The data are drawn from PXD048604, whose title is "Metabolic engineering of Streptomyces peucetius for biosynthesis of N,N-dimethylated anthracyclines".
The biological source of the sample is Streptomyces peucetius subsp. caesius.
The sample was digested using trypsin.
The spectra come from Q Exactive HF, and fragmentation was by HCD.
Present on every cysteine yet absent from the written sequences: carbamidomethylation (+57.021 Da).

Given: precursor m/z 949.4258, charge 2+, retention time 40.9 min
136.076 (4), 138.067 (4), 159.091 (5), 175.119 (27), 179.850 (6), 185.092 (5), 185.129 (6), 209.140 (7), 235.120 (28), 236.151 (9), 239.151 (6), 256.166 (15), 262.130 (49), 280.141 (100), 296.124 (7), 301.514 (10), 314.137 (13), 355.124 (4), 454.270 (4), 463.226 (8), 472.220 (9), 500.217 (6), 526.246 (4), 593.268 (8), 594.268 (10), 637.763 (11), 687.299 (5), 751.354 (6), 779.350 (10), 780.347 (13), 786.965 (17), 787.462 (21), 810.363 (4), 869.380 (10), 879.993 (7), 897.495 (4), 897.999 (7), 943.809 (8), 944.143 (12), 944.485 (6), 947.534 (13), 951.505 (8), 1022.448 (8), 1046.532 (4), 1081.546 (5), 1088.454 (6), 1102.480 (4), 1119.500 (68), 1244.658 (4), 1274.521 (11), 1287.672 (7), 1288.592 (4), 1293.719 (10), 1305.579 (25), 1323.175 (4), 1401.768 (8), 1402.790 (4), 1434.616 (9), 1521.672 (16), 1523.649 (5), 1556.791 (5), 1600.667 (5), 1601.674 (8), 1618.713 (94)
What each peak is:
y1: 175.119
y4: 463.226
y5: 594.268
y6: 780.347
y8: 1022.448
y9: 1119.500
y10: 1305.579
y11: 1434.616
y13: 1618.713
b3: 280.141
b6: 593.268
b7: 779.350
y9-NH3: 1102.480
y13-NH3: 1601.674
y14-H2O^2+: 869.380
b3-H2O: 262.130
a7: 751.354
int(PS): 185.092
int(HP): 235.120
int(PSE-H2O): 296.124
int(PSE): 314.137
int(PSEW): 500.217
Imm-W: 159.091
Candidate: AAHPSEWPNQWMSNSR
Chance of being right: 0.99
Precursor error: +2.4 ppm
Cleavages seen: 9 of 15
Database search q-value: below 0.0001
Observed mass: 1896.837 Da